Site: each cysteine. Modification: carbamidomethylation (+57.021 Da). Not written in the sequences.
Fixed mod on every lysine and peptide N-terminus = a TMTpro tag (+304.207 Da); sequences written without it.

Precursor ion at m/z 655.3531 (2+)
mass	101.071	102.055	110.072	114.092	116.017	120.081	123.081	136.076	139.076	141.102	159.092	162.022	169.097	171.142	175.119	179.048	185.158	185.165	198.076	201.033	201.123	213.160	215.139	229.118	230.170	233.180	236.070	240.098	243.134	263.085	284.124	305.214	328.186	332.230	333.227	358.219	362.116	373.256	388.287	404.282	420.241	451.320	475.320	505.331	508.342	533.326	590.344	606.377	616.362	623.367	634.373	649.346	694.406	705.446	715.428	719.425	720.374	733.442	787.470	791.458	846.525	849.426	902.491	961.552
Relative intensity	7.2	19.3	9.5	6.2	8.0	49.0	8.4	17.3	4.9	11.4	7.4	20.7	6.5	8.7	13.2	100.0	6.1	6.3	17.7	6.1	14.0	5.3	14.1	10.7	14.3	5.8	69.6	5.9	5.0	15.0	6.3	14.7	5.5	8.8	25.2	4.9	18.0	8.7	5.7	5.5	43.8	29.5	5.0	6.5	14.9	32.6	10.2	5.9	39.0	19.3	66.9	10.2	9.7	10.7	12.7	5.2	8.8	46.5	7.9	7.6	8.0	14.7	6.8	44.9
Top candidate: DITVLDLGC
How sure: 0.99
Mods: only the fixed ones | Calculated mass: 1308.6920 Da | Precursor error: -0.3 ppm | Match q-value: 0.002 | From protein: mRNA cap guanine-N(7) methyltransferase (RNMT, O43148) | Protein positions: 198-206 | Organism: Homo sapiens | Observed mass: 1308.692 Da | Termini: one end was not made by the enzyme | Order not shown by the fragments: none
Matched peaks: 179.048 = y(1), 236.070 = y(2), 634.373 = b(3), 733.442 = b(4), 961.552 = b(6), 420.241 = b(1), 616.362 = b(3)-H2O, 533.326 = b(2), 305.214 = whole tag, 215.139 = internal-IT, 201.123 = internal-TV, 715.428 = b(4)-H2O, 229.118 = internal-LD, 705.446 = a(4), 846.525 = b(5), 505.331 = a(2), 185.165 = internal-VL-CO, 606.377 = a(3), 328.186 = internal-VLD, 213.160 = internal-VL

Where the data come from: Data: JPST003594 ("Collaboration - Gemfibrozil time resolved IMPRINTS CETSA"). Species: Homo sapiens. The sample: strain: PC3; fraction: 7. The protease used was trypsin. Peptides were fragmented with HCD and the spectra were recorded on Q Exactive.